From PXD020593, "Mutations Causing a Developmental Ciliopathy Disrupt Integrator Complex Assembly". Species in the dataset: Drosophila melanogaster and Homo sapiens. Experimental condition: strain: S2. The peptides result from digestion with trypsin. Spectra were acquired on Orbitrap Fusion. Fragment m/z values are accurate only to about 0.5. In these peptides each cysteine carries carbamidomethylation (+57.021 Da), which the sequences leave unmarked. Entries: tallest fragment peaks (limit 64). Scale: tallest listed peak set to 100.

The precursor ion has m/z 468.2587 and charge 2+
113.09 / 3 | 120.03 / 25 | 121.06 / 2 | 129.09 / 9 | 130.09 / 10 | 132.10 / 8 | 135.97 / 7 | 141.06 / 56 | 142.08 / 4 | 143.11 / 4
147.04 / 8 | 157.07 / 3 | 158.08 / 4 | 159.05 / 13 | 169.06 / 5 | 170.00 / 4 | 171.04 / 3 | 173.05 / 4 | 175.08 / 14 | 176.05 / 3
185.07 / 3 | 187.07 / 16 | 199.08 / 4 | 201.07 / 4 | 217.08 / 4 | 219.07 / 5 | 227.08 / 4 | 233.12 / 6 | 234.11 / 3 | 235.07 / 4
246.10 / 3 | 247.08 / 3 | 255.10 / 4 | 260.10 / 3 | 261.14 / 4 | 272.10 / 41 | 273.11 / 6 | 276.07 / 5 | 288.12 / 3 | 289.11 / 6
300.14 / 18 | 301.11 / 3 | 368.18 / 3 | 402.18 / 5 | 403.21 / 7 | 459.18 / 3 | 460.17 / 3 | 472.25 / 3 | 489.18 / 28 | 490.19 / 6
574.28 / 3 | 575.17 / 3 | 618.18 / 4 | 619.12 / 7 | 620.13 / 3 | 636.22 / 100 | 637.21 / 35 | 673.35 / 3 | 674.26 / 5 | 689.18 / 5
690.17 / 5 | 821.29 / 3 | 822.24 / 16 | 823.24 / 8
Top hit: LWFSINR
Estimated confidence: very high
Modified residues: none | Chemical formula: C45H66N12O10 | Calculated monoisotopic mass: 934.5025 Da | Explained intensity: 54% | Cleavages seen: 6 of 6 | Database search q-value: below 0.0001 | Source protein: Transcription initiation factor TFIID subunit 2 (Taf2, Q24325) | Protein's organism: Drosophila melanogaster | Observed mass: 934.503 Da
Marked peaks: 120.03 is F immonium; 157.07 is y1-H2O; 158.08 is y1-NH3; 159.05 is W immonium; 175.08 is y1; 272.10 is a2; 289.11 is y2; 300.14 is b2; 402.18 is y3; 489.18 is y4; 490.19 is y4 isotope; 636.22 is y5; 637.21 is y5 isotope; 822.24 is y6; 823.24 is y6 isotope